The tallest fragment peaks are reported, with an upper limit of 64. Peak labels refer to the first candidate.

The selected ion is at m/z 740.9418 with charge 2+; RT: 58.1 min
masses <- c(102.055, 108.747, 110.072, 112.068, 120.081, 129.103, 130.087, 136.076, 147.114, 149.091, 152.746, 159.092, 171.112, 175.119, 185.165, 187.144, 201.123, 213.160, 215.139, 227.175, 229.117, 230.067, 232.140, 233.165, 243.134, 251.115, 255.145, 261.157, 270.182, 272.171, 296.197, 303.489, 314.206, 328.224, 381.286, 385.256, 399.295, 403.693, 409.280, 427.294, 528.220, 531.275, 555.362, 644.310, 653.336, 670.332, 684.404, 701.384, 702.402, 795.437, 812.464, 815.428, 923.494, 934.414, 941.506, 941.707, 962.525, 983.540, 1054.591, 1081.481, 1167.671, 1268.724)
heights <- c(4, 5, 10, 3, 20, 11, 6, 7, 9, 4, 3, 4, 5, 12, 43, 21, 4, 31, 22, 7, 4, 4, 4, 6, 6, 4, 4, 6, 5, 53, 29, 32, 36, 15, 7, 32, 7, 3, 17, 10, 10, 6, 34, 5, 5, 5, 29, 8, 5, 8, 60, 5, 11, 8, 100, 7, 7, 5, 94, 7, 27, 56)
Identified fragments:
175.119	y1 +R
272.171	y2 +P
385.256	y3 +I
555.362	y5 +GI
684.404	y6 +E
812.464	y7 +Q
941.506	y8 +E
1054.591	y9 +L
1167.671	y10 +L
1268.724	y11 +T
213.160	b2 +LV
314.206	b3 +T
427.294	b4 +L
983.540	b9
255.145	y2-NH3
795.437	y7-NH3
923.494	y8-H2O
296.197	b3-H2O
409.280	b4-H2O
185.165	a2
399.295	a4
171.112	internal GI
187.144	internal TL-CO
201.123	internal VT
215.139	internal TL
227.175	internal LL
243.134	internal LE
328.224	internal TLL
102.055	immonium E
Shortlist:
1. LVTLLEQEGIIPR: very strong, 99%
Chemical formula: C67H117N17O20
Calculated monoisotopic mass: 1479.8661 Da
Mass error: +2.0 ppm
Bond coverage: 11 of 12
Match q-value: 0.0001

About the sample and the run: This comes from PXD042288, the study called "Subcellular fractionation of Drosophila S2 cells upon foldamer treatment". The origin of the sample is Drosophila melanogaster. Experimental condition: material: cultured cells; medium: Schneider's Drosophila medium; time: 48 h. Digest: trypsin. Acquired on Q Exactive HF with HCD.